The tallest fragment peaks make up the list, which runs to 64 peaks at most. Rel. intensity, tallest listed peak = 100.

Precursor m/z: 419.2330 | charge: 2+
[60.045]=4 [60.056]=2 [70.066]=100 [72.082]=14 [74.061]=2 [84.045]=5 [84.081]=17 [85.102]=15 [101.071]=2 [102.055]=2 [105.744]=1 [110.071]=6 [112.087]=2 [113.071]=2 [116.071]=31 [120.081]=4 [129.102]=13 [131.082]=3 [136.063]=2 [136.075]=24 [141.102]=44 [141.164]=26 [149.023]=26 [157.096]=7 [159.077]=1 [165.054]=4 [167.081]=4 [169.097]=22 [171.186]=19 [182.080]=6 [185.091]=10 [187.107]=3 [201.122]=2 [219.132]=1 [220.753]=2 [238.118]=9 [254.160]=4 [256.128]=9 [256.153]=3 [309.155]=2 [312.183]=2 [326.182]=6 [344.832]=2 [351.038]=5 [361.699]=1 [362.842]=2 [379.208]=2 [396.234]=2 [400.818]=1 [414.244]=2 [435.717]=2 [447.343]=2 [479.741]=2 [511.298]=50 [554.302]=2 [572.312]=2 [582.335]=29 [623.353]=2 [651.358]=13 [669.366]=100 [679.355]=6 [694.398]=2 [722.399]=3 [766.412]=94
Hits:
1. APSAPRAPA, 0.99
Modifications: none | Theoretical neutral mass: 836.4505 Da | Matched intensity: 67% | Backbone bonds with an ion: 6 of 8 | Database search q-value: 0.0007 | Species: Homo sapiens | Observed mass: 836.451 Da
What each peak is:
mz,ion
60.045,Imm-S
70.066,Imm-P
112.087,Imm-R-NH3
131.082,internal SA-CO
141.102,a2
157.096,internal PS-CO
159.077,internal SA
167.081,internal PS-H2O
169.097,b2
185.091,internal PS
187.107,y2
238.118,b3-H2O
254.160,internal PR
256.128,b3
256.153,y5++
309.155,b4-H2O
326.182,b7++
396.234,y4-H2O
414.244,y4
511.298,y5
582.335,y6
651.358,b7
669.366,y7
766.412,y8

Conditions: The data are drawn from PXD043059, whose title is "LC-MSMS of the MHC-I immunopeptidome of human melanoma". Source organism: Homo sapiens. Sample details: extract: MHC class I immunoprecipitated peptides. Take into account that no protease digestion was applied to these peptides. Data acquired on orbitrap.